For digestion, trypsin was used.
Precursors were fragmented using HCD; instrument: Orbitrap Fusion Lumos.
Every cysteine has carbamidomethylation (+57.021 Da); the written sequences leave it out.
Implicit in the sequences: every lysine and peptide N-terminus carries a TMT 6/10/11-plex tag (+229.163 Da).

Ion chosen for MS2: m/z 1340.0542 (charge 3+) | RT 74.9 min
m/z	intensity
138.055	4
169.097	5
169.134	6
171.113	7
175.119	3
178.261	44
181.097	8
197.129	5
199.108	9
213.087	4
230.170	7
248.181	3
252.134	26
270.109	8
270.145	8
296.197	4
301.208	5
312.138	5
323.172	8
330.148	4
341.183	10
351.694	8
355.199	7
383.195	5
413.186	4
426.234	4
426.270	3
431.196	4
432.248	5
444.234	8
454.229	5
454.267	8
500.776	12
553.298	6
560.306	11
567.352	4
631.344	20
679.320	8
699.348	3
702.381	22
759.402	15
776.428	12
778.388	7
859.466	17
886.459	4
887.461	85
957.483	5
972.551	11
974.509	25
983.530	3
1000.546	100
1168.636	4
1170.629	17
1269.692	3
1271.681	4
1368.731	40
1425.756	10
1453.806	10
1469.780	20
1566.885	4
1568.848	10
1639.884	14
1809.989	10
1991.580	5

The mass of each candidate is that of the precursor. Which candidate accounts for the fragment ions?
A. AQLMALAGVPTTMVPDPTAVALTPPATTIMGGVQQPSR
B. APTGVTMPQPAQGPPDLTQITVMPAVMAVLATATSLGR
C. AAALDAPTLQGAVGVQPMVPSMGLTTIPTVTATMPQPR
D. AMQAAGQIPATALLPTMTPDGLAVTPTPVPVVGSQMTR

D fits best. Matching the b and y ions to the spectrum gives 3 for A, 5 for B, 2 for C and 24 for D.

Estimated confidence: firm, 99%
Annotated peaks:
ion	m/z
b8	1000.546
b7	887.461
y13	1368.731
internal PAT-H2O	252.134
y9	974.509
b5	702.381
y14	1469.780
b4	631.344
y11	1170.629
a7	859.466
b6	759.402
y16	1639.884
b3	560.306
a8	972.551
y28++	1425.756
y15	1568.848
y18	1809.989
internal PATA	341.183
b13	1453.806
internal PT	199.108
internal PT-H2O	181.097
internal PDG	270.109
y6	679.320
internal PAT	270.145
internal PATAL	454.267
internal GL	171.113
y7	778.388
tag ion	230.170
internal PV-CO	169.134
internal PDGLAV	553.298
internal PA	169.097
internal PDGLA	454.229
b2	432.248
internal PDGL	383.195
b1	301.208
y9-NH3	957.483
internal PV	197.129
internal PTM-H2O	312.138
internal PD	213.087
b10	1168.636
internal PTM	330.148
internal PTMT	431.196
b14	1566.885
y12	1271.681
internal VPV	296.197
internal PATALL	567.352
y1	175.119
b11	1269.692